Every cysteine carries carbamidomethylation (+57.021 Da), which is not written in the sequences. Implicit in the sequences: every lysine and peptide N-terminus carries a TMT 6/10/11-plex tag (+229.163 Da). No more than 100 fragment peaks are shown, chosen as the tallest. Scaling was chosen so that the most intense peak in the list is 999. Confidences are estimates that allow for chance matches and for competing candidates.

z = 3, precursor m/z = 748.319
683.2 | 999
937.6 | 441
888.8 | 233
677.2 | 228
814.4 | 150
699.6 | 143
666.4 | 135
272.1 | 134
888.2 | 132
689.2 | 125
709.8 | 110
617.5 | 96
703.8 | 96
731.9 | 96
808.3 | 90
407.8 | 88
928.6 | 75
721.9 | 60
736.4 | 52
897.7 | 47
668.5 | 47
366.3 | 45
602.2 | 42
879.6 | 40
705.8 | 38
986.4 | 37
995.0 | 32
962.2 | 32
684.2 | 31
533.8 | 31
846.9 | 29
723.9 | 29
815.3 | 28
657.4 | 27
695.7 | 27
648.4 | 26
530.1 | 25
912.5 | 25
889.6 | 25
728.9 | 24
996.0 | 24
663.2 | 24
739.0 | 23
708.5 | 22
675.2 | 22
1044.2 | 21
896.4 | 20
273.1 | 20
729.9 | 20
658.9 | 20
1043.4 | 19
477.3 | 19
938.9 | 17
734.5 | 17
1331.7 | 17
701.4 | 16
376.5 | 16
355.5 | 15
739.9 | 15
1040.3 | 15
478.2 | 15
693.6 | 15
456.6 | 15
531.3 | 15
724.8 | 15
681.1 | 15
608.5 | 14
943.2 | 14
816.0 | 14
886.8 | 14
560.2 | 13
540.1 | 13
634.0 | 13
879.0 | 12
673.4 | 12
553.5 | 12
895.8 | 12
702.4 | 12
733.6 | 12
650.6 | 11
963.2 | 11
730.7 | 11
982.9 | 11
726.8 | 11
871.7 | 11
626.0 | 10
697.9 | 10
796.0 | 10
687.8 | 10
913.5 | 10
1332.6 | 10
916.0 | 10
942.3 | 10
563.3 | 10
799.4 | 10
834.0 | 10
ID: TERDT[Phospho]PGHGSGWAET[Phospho]PR
Match probability: 80%
Could also be: T[Phospho]ERDTPGHGSGWAET[Phospho]PR (15%)
Taxon: Homo sapiens
Fragment annotation, taking the likeliest candidate:
ion	m/z
y2 +PR	272.1
y12++	666.4
b4++	366.3
b5 +T[Phospho]	912.5
b7++ +PG	533.8
b8++ +H	602.2
b5-H3PO4++	407.8
b14-H3PO4++	846.9
b15-H3PO4++	937.6
y12-H3PO4++ or y11++	617.5
y14++ or b5-H3PO4	814.4
b5 isotope	913.5

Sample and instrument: Organism(s): Homo sapiens. Protein digestion was performed with trypsin. Spectra from Orbitrap Fusion Lumos, fragmentation method CID. Expect fragment mass errors of up to 0.5 m/z.